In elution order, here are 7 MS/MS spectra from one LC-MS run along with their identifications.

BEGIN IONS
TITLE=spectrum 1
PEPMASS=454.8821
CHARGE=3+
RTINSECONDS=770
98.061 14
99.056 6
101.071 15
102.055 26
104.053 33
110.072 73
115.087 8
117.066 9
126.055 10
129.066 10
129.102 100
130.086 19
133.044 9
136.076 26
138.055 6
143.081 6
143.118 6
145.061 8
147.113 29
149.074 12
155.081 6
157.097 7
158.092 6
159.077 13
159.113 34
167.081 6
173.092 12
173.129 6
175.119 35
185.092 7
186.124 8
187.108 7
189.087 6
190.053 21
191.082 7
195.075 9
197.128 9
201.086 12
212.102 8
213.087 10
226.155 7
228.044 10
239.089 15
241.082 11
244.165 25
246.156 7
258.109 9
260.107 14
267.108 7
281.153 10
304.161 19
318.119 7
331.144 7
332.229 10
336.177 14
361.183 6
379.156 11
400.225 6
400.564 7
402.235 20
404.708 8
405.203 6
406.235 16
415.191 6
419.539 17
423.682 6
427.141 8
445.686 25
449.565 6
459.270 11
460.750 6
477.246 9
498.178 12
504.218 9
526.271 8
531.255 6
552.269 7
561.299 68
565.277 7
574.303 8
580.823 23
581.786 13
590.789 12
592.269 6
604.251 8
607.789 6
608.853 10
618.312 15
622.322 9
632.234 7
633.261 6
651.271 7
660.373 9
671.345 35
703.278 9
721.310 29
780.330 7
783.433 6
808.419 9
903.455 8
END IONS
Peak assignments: 147.113 -> y1 +K; 332.229 -> y3 +GK; 561.299 -> y6 +GGD; 281.153 -> y6²⁺; 660.373 -> y7 +V; 903.455 -> y10 +GDA; 552.269 -> y12²⁺ +AE; 260.107 -> b2 +MQ; 331.144 -> b3 +A; 632.234 -> b6 +EGD; 703.278 -> b7 +A; 129.102 -> y1-H2O; 130.086 -> y1-NH3; 607.789 -> y13-NH3²⁺; 101.071 -> Q immonium; 102.055 -> E immonium; 104.053 -> M immonium
ID: MQAEGDAVGGDGKK
ID confidence: 0.99
Also possible: n/a
Error: -0.0 ppm; Order not shown by the fragments: M1-Q2, G5-D6, G9-D11, G12-K13

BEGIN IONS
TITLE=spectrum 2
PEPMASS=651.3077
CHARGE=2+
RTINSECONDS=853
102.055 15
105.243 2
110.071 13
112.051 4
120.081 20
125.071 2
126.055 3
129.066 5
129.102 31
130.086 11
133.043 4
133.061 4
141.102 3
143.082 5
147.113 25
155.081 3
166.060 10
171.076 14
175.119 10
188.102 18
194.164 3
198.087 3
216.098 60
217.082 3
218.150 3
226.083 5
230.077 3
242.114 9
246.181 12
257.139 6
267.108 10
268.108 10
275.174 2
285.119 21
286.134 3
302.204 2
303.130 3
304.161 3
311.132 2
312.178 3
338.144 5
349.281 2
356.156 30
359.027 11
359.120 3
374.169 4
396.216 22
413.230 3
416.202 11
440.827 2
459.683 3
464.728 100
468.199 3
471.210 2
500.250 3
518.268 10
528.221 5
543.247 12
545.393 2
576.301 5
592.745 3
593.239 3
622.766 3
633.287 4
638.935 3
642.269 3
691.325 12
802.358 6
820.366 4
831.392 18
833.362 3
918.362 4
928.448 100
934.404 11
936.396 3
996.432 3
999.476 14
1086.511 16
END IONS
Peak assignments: 175.119 -> y1 +R; 518.268 -> y5; 633.287 -> y6 +D; 831.392 -> y8 +PT; 416.202 -> y8²⁺; 928.448 -> y9 +P; 464.728 -> y9²⁺; 999.476 -> y10 +A; 500.250 -> y10²⁺; 1086.511 -> y11 +S; 216.098 -> b2 +NT; 303.130 -> b3 +S; 374.169 -> b4 +A; 198.087 -> b2-H2O; 285.119 -> b3-H2O; 356.156 -> b4-H2O; 996.432 -> b10-NH3; 188.102 -> a2; 217.082 -> internal TD
ID: NTSAPPTDTQGGR
ID confidence: 0.99
Also possible: n/a
Error: +0.1 ppm; Order not shown by the fragments: N1-T2, P6-T7, T9-G12

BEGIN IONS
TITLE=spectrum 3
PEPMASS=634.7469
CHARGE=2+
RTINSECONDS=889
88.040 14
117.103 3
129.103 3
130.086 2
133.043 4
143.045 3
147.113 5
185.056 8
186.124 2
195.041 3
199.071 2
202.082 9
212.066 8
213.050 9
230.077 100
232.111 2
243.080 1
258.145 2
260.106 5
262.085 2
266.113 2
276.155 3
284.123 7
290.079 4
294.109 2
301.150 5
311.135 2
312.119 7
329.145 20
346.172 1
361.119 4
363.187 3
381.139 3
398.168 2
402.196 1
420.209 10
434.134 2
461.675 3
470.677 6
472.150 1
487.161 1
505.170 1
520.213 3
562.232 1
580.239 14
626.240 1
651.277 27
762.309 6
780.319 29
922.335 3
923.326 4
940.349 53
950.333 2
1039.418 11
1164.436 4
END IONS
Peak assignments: 147.113 -> y1 +K; 276.155 -> y2 +E; 363.187 -> y3 +S; 420.209 -> y4 +G; 580.239 -> y5 +C[Carbamidomethyl]; 651.277 -> y6 +A; 780.319 -> y7 +E; 940.349 -> y8 +C[Carbamidomethyl]; 470.677 -> y8²⁺; 1039.418 -> y9 +V; 520.213 -> y9²⁺; 230.077 -> b2 +DN; 329.145 -> b3 +V; 129.103 -> y1-H2O; 130.086 -> y1-NH3; 258.145 -> y2-H2O; 402.196 -> y4-H2O; 562.232 -> y5-H2O; 762.309 -> y7-H2O; 922.335 -> y8-H2O; 923.326 -> y8-NH3; 461.675 -> y8-H2O²⁺; 212.066 -> b2-H2O; 213.050 -> b2-NH3; 311.135 -> b3-H2O; 312.119 -> b3-NH3; 472.150 -> b4-NH3; 88.040 -> a1; 202.082 -> a2; 301.150 -> a3; 626.240 -> parent-NH3²⁺; 232.111 -> internal VC[Carbamidomethyl]-CO; 260.106 -> internal VC[Carbamidomethyl]; 262.085 -> internal C[Carbamidomethyl]E-CO; 290.079 -> internal C[Carbamidomethyl]E; 361.119 -> internal C[Carbamidomethyl]EA; 434.134 -> internal C[Carbamidomethyl]GSE; 133.043 -> C(cam) immonium
ID: DNVC[Carbamidomethyl]EAC[Carbamidomethyl]GSEK
ID confidence: 0.99
Also possible: n/a
Error: -1.3 ppm; Order not shown by the fragments: D1-N2

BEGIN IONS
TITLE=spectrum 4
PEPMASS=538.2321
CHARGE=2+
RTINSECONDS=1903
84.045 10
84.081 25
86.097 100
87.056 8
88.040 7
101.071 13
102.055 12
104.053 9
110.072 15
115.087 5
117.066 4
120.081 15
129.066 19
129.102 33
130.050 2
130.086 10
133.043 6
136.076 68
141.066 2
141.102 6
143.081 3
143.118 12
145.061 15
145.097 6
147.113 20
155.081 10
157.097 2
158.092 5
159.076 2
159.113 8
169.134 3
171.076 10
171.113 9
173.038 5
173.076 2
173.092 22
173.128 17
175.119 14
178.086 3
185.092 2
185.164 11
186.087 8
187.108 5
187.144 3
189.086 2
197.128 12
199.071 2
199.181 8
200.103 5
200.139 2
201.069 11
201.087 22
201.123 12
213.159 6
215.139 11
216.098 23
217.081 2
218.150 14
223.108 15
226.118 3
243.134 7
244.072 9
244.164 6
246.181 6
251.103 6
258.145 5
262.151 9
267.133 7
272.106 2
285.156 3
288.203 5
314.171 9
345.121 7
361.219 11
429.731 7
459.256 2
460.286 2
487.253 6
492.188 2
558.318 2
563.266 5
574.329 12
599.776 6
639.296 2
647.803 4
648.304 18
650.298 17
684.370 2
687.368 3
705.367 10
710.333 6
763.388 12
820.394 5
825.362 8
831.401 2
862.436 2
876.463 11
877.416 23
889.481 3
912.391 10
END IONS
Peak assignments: 147.113 -> y1 +K; 218.150 -> y2 +A; 563.266 -> y5 +ETD; 710.333 -> y6 +F; 825.362 -> y7 +D; 912.391 -> y8 +S; 251.103 -> b2 +YS; 129.102 -> y1-H2O; 130.086 -> y1-NH3; 200.139 -> y2-H2O; 201.123 -> y2-NH3; 223.108 -> a2; 84.045 -> E-H2O immonium; 84.081 -> K-NH3 immonium; 88.040 -> D immonium; 102.055 -> E immonium; 120.081 -> F immonium; 136.076 -> Y immonium
ID: YSDFETDAK
ID confidence: 0.99
Also possible: n/a
Error: -0.9 ppm; Order not shown by the fragments: E5-D7

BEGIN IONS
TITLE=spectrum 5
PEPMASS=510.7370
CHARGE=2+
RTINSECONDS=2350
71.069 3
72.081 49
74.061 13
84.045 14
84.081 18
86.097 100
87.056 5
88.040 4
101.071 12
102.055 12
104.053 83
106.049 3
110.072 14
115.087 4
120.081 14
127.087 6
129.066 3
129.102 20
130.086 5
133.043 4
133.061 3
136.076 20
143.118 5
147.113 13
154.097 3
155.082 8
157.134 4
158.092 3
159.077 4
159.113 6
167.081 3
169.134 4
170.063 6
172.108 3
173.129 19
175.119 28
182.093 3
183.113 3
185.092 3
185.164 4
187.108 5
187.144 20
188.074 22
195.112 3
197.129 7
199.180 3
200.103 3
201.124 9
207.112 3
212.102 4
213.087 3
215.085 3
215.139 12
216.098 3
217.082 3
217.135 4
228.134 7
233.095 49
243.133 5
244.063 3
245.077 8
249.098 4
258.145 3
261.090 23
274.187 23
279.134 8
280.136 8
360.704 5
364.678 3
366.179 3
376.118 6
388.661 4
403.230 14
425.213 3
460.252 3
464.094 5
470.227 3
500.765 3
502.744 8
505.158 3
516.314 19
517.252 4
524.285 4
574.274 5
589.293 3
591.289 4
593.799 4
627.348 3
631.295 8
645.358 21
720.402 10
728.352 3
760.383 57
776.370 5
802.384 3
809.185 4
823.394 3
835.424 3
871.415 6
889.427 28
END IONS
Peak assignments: 175.119 -> y1 +R; 274.187 -> y2 +V; 403.230 -> y3 +E; 516.314 -> y4 +I; 645.358 -> y5 +E; 760.383 -> y6 +D; 889.427 -> y7 +E; 261.090 -> b2 +ME; 376.118 -> b3 +D; 505.158 -> b4 +E; 158.092 -> y1-NH3; 627.348 -> y5-H2O; 871.415 -> y7-H2O; 233.095 -> a2; 215.139 -> internal EI-CO; 217.082 -> internal ED-CO; 243.133 -> internal EI; 245.077 -> internal ED; 72.081 -> V immonium; 84.045 -> E-H2O immonium; 86.097 -> L/I immonium; 88.040 -> D immonium; 102.055 -> E immonium; 104.053 -> M immonium
ID: MEDEIEVR
ID confidence: 0.99
Also possible: n/a
Error: +0.1 ppm; Order not shown by the fragments: none

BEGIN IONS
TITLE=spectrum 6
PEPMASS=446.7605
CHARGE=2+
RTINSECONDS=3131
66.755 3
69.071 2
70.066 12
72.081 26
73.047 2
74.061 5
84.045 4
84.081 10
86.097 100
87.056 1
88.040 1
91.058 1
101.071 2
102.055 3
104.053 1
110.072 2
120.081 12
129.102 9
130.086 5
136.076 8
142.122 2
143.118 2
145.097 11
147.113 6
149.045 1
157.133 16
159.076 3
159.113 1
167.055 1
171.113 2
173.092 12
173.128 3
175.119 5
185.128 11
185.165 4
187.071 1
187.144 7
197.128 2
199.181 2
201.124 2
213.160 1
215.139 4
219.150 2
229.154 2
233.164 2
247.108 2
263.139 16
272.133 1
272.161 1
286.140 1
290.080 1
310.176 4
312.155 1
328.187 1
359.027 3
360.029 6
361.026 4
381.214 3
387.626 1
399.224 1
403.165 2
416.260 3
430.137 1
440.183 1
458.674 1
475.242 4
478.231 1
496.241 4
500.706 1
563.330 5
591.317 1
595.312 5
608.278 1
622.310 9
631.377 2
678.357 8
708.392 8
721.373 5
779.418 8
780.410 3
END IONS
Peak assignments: 147.113 -> y1 +K; 310.176 -> y2 +Y; 381.214 -> y3 +A; 496.241 -> y4 +D; 595.312 -> y5 +V; 708.392 -> y6 +I; 185.128 -> b2 +LA; 129.102 -> y1-H2O; 130.086 -> y1-NH3; 478.231 -> y4-H2O; 157.133 -> a2; 159.076 -> internal DA-CO; 185.165 -> internal IV-CO; 187.071 -> internal DA; 213.160 -> internal IV; 286.140 -> internal VDA; 328.187 -> internal IVD; 399.224 -> internal AIVD; 72.081 -> V immonium; 84.081 -> K-NH3 immonium; 86.097 -> L/I immonium; 88.040 -> D immonium; 136.076 -> Y immonium
ID: LAIVDAYK
ID confidence: 0.99
Also possible: n/a
Error: -0.1 ppm; Order not shown by the fragments: L1-A2

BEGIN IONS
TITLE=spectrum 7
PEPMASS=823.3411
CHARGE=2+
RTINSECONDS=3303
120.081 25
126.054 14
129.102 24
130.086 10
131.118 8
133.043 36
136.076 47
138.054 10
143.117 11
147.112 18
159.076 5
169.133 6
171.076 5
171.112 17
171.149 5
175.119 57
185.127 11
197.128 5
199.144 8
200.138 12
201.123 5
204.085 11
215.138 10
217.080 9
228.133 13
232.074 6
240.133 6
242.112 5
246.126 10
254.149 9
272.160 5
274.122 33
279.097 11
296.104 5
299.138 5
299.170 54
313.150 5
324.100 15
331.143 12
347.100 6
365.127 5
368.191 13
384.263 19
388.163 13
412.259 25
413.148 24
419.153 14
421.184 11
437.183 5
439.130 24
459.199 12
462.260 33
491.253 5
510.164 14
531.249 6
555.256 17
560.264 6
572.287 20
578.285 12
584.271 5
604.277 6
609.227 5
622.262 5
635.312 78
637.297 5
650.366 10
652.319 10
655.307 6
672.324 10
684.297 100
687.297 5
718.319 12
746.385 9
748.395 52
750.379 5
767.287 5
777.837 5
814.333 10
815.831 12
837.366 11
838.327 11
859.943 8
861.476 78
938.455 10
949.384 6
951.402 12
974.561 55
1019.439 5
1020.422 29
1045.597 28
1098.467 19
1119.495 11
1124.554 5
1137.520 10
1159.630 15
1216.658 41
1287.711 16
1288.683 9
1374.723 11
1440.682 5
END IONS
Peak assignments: 175.119 -> y1 +R; 462.260 -> y3 +MR; 837.366 -> y6 +MED; 604.277 -> y10²⁺; 684.297 -> y11²⁺ +C[Carbamidomethyl]; 279.097 -> b2 +YD; 439.130 -> b3 +C[Carbamidomethyl]; 510.164 -> b4 +A; 609.227 -> b5 +V; 560.264 -> y4-NH3; 949.384 -> y7-NH3; 1019.439 -> y8-H2O; 1020.422 -> y8-NH3; 1119.495 -> y9-NH3; 814.333 -> parent-H2O²⁺; 331.143 -> internal C[Carbamidomethyl]AV; 347.100 -> internal DC[Carbamidomethyl]A; 133.043 -> C(cam) immonium; 136.076 -> Y immonium
ID: YDC[Carbamidomethyl]AVAEMEDMRR
ID confidence: 0.99
Also possible: n/a
Error: -1.1 ppm; Order not shown by the fragments: Y1-D2, A6-E7, M8-D10, M11-R12
Probable second peptide in the scan: VATSAGNAILLGSSQTR, 2+, precursor 823.45. Ions: 171.112 -> b2; 272.160 -> b3; 491.253 -> y4; 578.285 -> y5; 635.312 -> y6; 748.395 -> y7; 861.476 -> y8; 974.561 -> y9; 1045.597 -> y10; 1216.658 -> y12; 1374.723 -> y14

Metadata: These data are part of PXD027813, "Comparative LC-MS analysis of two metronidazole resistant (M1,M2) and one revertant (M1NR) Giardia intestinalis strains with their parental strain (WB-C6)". The sample derives from Giardia lamblia ATCC 50803. Recorded for this sample: material: trophozoite cells; medium: TYI-S-33; strain: WB-C6; genotype: parental, metronidazole sensitive. Protein digestion was performed with trypsin. MS instrument: Q Exactive Plus | fragmentation: HCD.